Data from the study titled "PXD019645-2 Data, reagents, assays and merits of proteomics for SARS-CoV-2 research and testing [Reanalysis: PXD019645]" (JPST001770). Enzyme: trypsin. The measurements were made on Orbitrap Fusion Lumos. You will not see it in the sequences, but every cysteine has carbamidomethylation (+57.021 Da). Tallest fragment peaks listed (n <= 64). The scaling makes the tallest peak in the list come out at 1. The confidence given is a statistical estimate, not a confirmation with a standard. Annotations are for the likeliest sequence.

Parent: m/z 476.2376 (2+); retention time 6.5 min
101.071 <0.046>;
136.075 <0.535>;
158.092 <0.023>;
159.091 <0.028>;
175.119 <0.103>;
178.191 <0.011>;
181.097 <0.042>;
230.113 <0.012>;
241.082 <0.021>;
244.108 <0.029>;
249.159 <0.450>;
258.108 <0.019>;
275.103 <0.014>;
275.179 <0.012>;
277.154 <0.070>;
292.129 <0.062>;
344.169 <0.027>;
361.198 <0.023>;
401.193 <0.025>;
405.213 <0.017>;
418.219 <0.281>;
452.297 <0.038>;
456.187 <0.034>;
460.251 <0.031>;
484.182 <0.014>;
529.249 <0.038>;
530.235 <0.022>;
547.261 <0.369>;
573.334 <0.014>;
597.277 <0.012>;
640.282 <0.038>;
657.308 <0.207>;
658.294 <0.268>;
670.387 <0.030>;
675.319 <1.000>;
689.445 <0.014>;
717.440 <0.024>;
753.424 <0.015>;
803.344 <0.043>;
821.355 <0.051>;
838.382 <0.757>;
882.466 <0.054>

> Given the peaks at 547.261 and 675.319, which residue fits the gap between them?
The two peaks differ by 128.058; this matches glutamine (Q), residue mass 128.059.

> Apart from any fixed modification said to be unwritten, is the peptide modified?
No.

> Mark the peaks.
101.07: imm. Q | 136.08: imm. Y | 158.09: y1-NH3+ | 159.09: imm. W | 175.12: y1+ | 230.11: internal-QE-CO | 244.11: internal-GW | 249.16: a2+ | 258.11: internal-QE | 277.15: b2+ | 292.13: internal-YQ | 344.17: y2-NH3+ | 361.20: y2+ | 401.19: y3-NH3+ | 405.21: b3+ | 418.22: y3+ | 529.25: y4-H2O+ | 530.24: y4-NH3+ | 547.26: y4+ | 657.31: y5-H2O+ | 658.29: y5-NH3+ | 675.32: y5+ | 821.36: y6-NH3+ | 838.38: y6+

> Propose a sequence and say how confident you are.
  IYQEGWR (firm)

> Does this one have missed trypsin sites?
No.